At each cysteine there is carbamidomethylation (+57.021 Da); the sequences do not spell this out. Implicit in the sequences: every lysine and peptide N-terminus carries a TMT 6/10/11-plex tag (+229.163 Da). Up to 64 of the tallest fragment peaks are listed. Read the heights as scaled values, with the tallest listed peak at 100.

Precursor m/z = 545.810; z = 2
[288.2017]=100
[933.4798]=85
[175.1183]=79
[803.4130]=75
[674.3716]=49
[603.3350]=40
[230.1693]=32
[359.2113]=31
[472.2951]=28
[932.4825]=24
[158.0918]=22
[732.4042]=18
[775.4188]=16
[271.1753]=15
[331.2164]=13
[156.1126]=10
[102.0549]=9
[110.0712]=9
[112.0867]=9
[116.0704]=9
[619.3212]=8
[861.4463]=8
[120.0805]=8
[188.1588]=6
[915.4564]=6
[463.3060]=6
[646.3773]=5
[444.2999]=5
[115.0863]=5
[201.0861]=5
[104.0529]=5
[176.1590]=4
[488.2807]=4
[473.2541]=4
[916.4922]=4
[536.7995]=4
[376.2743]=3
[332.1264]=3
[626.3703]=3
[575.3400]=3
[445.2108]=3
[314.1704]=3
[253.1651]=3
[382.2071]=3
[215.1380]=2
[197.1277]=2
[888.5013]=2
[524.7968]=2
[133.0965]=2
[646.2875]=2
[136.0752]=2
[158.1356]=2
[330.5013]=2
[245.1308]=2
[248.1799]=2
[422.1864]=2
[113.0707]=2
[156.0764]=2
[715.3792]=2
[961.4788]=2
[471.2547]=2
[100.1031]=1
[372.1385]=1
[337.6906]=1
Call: ELMAELR [very high]
Chemical formula: C44[13C]4H84N11[15N]O14S | Explained intensity: 73% | Species: Nematostella vectensis | Precursor neutral mass: 1089.605 Da | Residues whose order the peaks leave open: none
Peak identities: 288.2017 y2, 175.1183 y1, 803.4130 b5, 674.3716 b4, 603.3350 b3, 230.1693 intact tag, 359.2113 b1, 472.2951 b2, 158.0918 y1-17, 732.4042 y6, 775.4188 a5, 271.1753 y2-17, 331.2164 a1, 102.0549 immonium E, 112.0867 immonium R-17, 619.3212 y5, 646.3773 a4, 444.2999 a2, 201.0861 internal AE, 104.0529 immonium M, 488.2807 y4, 916.4922 b6, 536.7995 prec-18(2+), 332.1264 internal MAE, 575.3400 a3, 445.2108 internal LMAE, 314.1704 internal AEL, 888.5013 a6, 245.1308 internal LM, 715.3792 y6-17, 471.2547 y4-17

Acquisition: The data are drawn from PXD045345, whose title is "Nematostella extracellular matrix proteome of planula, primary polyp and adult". The sample under study is from Nematostella vectensis. The enzyme used for digestion was trypsin. Spectra were acquired on Q Exactive.